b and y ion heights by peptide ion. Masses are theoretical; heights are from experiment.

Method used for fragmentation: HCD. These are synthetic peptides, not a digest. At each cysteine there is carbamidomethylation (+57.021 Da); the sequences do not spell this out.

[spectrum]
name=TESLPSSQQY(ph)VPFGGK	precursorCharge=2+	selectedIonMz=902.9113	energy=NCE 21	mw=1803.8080
| peak_mz | Abundance | Annotation |
| ----- | ----- | ----- |
| 204.134 | 1 | y2+ |
| 231.098 | 4 | b2+ |
| 261.156 | 4 | y3+ |
| 318.130 | 7 | b3+ |
| 431.214 | 7 | b4+ |
| 505.277 | 47 | y5+ |
| 528.266 | 1 | b5+ |
| 604.345 | 4 | y6+ |
| 615.298 | 1 | b6+ |
| 687.808 | 100 | y12++ |
| 702.330 | 2 | b7+ |
| 744.350 | 13 | y13++ |
| 787.866 | 12 | y14++ |
| 830.389 | 1 | b8+ |
| 847.375 | 4 | y7+ |
| 958.448 | 3 | b9+ |
| 975.434 | 4 | y8+ |
| 1103.492 | 1 | y9+ |
| 1190.524 | 4 | y10+ |
| 1201.477 | 3 | b10+ |
| 1277.556 | 3 | y11+ |
| 1300.546 | 22 | b11+ |
| 1374.609 | 31 | y12+ |
| 1544.667 | 2 | b13+ |

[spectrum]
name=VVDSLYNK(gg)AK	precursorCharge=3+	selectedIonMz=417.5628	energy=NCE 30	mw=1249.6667
| peak_mz | Abundance | Annotation |
| ----- | ----- | ----- |
| 147.113 | 42 | y1+ |
| 199.144 | 40 | b2+ |
| 218.150 | 33 | y2+ |
| 230.648 | 1 | y3++ |
| 314.171 | 12 | b3+ |
| 401.203 | 22 | b4+ |
| 425.743 | 3 | y6++ |
| 460.288 | 51 | y3+ |
| 469.259 | 5 | y7++ |
| 514.287 | 6 | b5+ |
| 574.331 | 100 | y4+ |
| 737.394 | 80 | y5+ |
| 850.478 | 14 | y6+ |
| 937.510 | 10 | y7+ |
| 1052.537 | 7 | y8+ |

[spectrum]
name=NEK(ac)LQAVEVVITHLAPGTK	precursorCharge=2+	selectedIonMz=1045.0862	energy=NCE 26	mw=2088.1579
| peak_mz | Abundance | Annotation |
| ----- | ----- | ----- |
| 402.235 | 100 | y4+ |
| 414.198 | 84 | b3+ |
| 473.272 | 31 | y5+ |
| 527.282 | 38 | b4+ |
| 655.341 | 14 | b5+ |
| 726.378 | 39 | b6+ |
| 824.462 | 30 | y8+ |
| 825.446 | 30 | b7+ |
| 838.491 | 9 | y16++ |
| 923.543 | 13 | y17++ |
| 937.547 | 37 | y9+ |
| 954.489 | 10 | b8+ |
| 1036.615 | 78 | y10+ |
| 1053.557 | 10 | b9+ |
| 1135.683 | 28 | y11+ |
| 1152.626 | 15 | b10+ |
| 1264.726 | 79 | y12+ |
| 1265.710 | 29 | b11+ |
| 1363.794 | 46 | y13+ |
| 1434.832 | 52 | y14+ |
| 1562.890 | 34 | y15+ |
| 1675.974 | 28 | y16+ |
| 1687.938 | 43 | b15+ |

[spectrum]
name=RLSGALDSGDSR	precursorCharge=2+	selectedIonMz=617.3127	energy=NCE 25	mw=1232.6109
| peak_mz | Abundance | Annotation |
| ----- | ----- | ----- |
| 175.119 | 1 | y1+ |
| 262.151 | 100 | y2+ |
| 521.231 | 27 | y5+ |
| 598.367 | 1 | b6+ |
| 713.394 | 28 | b7+ |
| 972.474 | 63 | b10+ |
| 1059.506 | 1 | b11+ |
| 1077.517 | 2 | y11+ |

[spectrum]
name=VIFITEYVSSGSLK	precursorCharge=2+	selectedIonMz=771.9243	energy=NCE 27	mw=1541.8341
| peak_mz | Abundance | Annotation |
| ----- | ----- | ----- |
| 147.113 | 2 | y1+ |
| 213.160 | 49 | b2+ |
| 260.197 | 2 | y2+ |
| 347.229 | 4 | y3+ |
| 360.228 | 53 | b3+ |
| 404.250 | 4 | y4+ |
| 473.312 | 8 | b4+ |
| 491.282 | 9 | y5+ |
| 535.772 | 3 | y10++ |
| 574.360 | 4 | b5+ |
| 578.314 | 24 | y6+ |
| 592.314 | 1 | y11++ |
| 665.848 | 6 | y12++ |
| 677.383 | 21 | y7+ |
| 703.403 | 3 | b6+ |
| 840.446 | 36 | y8+ |
| 866.466 | 3 | b7+ |
| 965.534 | 2 | b8+ |
| 969.489 | 31 | y9+ |
| 1070.536 | 100 | y10+ |
| 1183.620 | 34 | y11+ |
| 1330.689 | 55 | y12+ |